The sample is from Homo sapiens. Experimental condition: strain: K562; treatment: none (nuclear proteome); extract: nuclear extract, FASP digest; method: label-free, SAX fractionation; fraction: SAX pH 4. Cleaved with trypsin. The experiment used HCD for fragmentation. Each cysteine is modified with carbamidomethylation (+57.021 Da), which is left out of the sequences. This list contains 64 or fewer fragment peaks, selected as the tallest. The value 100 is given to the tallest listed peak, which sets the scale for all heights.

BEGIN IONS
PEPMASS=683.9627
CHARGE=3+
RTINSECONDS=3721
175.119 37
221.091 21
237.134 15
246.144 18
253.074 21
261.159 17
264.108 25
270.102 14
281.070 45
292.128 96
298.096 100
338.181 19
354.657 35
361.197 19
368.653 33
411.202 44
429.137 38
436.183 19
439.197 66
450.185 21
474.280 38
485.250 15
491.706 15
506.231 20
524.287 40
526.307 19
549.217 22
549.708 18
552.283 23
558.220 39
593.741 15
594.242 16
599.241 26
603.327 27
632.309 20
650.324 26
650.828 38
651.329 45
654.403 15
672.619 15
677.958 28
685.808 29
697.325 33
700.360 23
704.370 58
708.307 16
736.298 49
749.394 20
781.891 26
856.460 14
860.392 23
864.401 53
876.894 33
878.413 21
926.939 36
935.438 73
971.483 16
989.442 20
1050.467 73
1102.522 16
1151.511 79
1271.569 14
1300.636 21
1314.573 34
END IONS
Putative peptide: CHMLGHYTDACTEIWR
P(correct): 99%
Elemental formula: C87H128N26O26S3
Calculated mass: 2048.8655 Da
Share of listed intensity explained: 48%
Protein: Zinc finger CCHC domain-containing protein 7 (ZCCHC7, Q8N3Z6)
Neutral mass: 2048.866 Da
Order taken from the database: C1-H2, L4-G5
Fragment assignments:
| m/z | ion |
|---|---|
| 175.119 | y1 |
| 270.102 | a2 |
| 298.096 | b2 |
| 361.197 | y2 |
| 368.653 | b6(2+) |
| 429.137 | b3 |
| 450.185 | b7(2+) |
| 474.280 | y3 |
| 491.706 | b8-H2O(2+) |
| 549.217 | b9-H2O(2+) |
| 558.220 | b9(2+) |
| 593.741 | b10(2+) |
| 594.242 | b10(2+) isotope |
| 599.241 | b5 |
| 603.327 | y4 |
| 677.958 | precursor-H2O(3+) |
| 704.370 | y5 |
| 708.307 | a6 |
| 736.298 | b6 |
| 864.401 | y6 |
| 876.894 | y14(2+) |
| 935.438 | y7 |
| 1050.467 | y8 |
| 1151.511 | y9 |
| 1314.573 | y10 |
Probably co-isolated: VHTPSGAVEECYVSELDSDKHTIR/4 at m/z 683.08, with b2 237.134, b3 338.181, y4 526.307, b7 650.324, y5 654.403, b8 749.394, y7 856.460, y8 971.483